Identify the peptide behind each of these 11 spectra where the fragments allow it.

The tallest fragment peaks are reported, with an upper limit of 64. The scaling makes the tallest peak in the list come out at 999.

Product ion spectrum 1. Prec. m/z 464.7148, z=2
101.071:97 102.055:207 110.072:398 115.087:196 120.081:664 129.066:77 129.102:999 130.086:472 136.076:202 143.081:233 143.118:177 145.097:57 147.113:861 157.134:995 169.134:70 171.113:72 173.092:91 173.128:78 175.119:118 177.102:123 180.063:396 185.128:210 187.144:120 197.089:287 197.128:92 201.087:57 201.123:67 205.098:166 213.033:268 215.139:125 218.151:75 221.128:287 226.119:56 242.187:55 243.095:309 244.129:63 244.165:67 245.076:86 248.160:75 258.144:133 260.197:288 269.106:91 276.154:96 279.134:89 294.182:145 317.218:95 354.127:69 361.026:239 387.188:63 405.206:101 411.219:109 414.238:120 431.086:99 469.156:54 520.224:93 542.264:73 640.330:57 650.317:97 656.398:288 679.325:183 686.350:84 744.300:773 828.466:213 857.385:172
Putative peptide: unknown

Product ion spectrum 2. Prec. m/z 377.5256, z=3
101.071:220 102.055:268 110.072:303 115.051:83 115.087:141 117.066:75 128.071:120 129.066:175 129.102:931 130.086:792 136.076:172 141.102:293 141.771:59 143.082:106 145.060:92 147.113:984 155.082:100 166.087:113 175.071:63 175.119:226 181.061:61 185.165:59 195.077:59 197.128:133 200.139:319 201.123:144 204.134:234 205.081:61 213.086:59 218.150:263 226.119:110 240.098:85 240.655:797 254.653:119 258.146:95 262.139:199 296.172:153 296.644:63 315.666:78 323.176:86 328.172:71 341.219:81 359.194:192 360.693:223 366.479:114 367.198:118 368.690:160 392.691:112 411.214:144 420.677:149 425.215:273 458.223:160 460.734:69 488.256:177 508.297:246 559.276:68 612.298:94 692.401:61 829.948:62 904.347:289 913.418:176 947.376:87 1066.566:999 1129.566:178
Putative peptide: LRTHM[Oxidation]EEAK (prob. 85%)
Annotated peaks:
147.11 → y_1
129.10 → y_1-H2O
130.09 → y_1-NH3
200.14 → y_2-H2O
110.07 → Imm-H
102.06 → Imm-E
218.15 → y_2
508.30 → b_4
913.42 → b_7
458.22 → y_4-H2O
201.12 → y_2-NH3
254.65 → b_4^2
392.69 → b_6^2
328.17 → b_5^2
559.28 → y_5-CH4SO

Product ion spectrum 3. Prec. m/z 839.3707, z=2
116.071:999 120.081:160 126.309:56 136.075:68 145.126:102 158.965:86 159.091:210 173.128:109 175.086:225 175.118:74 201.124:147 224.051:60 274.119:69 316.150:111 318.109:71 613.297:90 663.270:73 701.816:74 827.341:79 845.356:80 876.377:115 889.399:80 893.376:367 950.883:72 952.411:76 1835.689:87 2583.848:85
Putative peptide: no confident match

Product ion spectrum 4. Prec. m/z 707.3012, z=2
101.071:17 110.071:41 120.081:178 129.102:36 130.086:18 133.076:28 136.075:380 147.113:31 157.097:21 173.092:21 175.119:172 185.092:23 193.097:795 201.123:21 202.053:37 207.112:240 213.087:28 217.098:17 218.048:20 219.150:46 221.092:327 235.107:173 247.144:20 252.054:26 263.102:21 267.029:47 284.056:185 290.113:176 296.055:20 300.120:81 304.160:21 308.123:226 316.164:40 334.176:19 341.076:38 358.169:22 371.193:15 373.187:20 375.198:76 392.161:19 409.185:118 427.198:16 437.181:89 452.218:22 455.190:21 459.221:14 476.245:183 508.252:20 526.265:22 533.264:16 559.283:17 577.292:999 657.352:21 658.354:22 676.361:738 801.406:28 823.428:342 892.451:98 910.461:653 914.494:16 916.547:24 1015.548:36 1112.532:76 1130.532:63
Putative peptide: no reliable match

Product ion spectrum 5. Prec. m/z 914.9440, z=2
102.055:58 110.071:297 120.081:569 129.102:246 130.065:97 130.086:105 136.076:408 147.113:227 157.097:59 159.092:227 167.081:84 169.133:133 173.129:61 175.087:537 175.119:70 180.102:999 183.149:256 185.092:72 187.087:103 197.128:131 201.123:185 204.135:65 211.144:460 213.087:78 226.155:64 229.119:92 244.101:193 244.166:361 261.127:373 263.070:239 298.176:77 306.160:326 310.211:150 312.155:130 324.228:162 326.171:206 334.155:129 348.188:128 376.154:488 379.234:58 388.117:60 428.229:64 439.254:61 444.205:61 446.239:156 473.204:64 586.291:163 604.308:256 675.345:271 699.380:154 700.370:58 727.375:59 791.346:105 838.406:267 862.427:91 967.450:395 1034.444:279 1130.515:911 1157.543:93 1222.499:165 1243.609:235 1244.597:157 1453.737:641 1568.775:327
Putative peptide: none found

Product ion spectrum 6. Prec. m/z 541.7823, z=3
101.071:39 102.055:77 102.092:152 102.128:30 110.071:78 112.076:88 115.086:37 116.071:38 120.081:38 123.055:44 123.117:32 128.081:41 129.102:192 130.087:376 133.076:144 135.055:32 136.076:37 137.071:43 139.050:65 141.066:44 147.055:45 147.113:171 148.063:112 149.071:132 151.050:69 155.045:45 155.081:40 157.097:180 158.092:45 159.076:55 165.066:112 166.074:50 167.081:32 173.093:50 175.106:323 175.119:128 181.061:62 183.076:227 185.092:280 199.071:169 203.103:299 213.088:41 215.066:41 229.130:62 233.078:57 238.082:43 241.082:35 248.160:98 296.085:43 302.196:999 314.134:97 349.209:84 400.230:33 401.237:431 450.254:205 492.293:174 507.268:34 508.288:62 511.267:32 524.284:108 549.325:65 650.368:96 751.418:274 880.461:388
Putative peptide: none found

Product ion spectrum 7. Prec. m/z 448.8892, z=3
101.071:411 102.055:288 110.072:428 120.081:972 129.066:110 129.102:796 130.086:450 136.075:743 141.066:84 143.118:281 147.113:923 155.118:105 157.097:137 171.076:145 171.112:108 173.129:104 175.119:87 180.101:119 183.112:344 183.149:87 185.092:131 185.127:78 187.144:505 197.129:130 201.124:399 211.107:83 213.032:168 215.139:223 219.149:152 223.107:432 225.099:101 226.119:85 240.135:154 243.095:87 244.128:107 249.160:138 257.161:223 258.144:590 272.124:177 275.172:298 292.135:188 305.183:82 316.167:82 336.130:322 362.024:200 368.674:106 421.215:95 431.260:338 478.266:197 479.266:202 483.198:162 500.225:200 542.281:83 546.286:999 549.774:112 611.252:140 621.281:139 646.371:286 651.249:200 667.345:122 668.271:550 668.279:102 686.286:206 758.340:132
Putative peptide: ESHFQGIDGVQK (prob. 90%)
Annotated peaks:
546.29 → y_5
120.08 → Imm-F
147.11 → y_1
129.10 → y_1-H2O
258.14 → y_2-NH3
130.09 → y_1-NH3
110.07 → Imm-H
101.07 → Imm-Q
431.26 → y_4
336.13 → b_3-H2O
275.17 → y_2
102.06 → a_1
257.16 → y_2-H2O
686.29 → b_6
500.23 → int SHFQ
272.12 → int DGV
483.20 → b_4-H2O
611.25 → b_5-H2O
668.28 → b_6-H2O

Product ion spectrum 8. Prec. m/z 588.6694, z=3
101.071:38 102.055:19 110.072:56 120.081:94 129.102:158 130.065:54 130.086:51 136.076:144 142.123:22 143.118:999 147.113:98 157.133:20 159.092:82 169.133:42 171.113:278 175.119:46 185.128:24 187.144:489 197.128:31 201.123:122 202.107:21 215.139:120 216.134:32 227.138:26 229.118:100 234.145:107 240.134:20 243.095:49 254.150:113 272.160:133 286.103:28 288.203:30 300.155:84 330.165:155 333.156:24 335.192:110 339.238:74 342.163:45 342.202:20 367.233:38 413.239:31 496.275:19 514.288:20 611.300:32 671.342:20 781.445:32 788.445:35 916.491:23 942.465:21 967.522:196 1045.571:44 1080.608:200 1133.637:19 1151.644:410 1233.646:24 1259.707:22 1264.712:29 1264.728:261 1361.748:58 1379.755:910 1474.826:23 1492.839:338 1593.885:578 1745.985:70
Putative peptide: unknown

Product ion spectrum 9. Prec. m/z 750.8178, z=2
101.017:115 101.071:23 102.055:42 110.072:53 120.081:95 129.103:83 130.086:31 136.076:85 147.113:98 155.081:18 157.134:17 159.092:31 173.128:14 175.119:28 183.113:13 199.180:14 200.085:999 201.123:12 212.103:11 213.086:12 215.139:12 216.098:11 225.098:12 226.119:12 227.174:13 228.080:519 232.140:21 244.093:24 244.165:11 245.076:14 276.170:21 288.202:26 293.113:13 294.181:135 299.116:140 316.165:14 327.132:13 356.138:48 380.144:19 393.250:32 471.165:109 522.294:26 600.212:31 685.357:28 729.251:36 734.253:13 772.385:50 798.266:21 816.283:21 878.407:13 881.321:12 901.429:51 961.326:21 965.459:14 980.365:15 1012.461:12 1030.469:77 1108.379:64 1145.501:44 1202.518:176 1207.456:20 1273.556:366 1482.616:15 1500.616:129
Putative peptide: unidentified

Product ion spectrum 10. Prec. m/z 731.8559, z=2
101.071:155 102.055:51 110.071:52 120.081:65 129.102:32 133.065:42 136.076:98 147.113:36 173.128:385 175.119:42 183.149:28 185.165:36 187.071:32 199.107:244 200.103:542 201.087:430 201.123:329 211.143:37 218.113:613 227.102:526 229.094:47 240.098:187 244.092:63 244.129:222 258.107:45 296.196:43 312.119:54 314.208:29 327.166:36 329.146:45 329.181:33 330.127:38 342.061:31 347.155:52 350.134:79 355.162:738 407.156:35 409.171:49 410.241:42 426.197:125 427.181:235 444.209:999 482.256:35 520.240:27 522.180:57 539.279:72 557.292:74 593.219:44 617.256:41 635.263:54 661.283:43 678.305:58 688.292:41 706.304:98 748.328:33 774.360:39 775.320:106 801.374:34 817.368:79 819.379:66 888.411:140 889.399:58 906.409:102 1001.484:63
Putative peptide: no confident match

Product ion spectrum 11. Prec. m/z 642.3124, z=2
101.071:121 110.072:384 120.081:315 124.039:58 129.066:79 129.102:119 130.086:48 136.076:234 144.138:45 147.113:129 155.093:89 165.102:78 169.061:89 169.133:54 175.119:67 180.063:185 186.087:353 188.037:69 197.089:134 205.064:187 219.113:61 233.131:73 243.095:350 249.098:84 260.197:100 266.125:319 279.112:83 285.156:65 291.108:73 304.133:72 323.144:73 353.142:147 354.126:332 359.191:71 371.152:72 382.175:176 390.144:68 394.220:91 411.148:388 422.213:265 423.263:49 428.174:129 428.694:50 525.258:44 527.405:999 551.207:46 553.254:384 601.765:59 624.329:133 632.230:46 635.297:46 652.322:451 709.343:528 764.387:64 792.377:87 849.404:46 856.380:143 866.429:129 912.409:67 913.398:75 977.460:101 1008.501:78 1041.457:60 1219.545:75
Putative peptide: unknown

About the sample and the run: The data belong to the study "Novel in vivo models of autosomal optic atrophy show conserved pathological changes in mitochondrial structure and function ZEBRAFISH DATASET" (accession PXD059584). The material is from Danio rerio. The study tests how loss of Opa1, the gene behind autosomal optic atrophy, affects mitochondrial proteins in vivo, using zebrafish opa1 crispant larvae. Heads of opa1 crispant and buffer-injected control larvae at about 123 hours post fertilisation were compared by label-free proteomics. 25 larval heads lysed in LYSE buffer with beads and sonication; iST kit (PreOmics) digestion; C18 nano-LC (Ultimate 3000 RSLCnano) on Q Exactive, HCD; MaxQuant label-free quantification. Cleavage enzyme: trypsin. The experiment used Q Exactive as its mass spectrometer. Processing: isotope clusters collapsed and converted to charge 1; other peaks left as measured.